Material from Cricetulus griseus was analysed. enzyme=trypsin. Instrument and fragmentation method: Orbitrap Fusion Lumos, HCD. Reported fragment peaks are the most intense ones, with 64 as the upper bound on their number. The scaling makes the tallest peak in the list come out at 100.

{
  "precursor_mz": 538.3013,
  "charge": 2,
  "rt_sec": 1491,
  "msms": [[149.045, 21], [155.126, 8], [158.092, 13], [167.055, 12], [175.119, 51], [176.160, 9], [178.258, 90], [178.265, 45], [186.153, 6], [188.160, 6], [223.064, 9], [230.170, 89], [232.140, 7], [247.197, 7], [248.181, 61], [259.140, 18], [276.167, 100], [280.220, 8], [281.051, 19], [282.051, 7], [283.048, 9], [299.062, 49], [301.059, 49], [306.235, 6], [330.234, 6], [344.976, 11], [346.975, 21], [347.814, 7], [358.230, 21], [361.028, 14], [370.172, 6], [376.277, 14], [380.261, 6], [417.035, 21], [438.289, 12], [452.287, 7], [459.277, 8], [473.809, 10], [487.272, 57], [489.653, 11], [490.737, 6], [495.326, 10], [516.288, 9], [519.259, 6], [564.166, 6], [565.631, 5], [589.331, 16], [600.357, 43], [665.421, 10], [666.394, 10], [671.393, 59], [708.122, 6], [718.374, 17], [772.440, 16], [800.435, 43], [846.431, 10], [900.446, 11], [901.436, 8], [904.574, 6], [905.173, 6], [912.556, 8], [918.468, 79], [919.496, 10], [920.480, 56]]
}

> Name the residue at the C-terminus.
Residue: arginine (R).

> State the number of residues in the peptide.
7 residues long.

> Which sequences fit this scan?
[TMT6plex]-QEIAETR (95%)

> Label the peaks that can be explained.
y2: 276.167
cleaved tag: 230.170
b4: 671.393
b2: 487.272
y1: 175.119
b5: 800.435
b3: 600.357
b1: 358.230
y2-NH3: 259.140
y6: 718.374
y5: 589.331
a5: 772.440
y1-NH3: 158.092
a2: 459.277
a1: 330.234